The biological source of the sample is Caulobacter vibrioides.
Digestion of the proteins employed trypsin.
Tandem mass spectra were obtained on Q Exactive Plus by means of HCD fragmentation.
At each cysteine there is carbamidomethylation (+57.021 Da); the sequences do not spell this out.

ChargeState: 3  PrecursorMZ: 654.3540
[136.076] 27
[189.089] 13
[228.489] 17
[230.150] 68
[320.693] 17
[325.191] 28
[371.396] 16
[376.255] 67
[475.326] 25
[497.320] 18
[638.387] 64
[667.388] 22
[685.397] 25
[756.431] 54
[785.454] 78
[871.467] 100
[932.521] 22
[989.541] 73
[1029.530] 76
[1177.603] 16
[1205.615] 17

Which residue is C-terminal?
Lysine (K).

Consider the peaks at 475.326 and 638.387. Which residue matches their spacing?
They sit 163.061 apart, and that matches tyrosine (Y) (residue mass 163.063).

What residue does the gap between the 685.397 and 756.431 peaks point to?
Gap 71.034: alanine (A), residue mass 71.037.

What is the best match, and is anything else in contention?
- IRLNSTADTGFFYVTKK 0.99

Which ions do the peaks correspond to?
y3	376.255
y4	475.326
y5	638.387
y6	785.454
y7	932.521
y8	989.541
y10	1205.615
b4	497.320
b6	685.397
b7	756.431
b8	871.467
b10	1029.530
b6-H2O	667.388
int TK	230.150
imm(Y)	136.076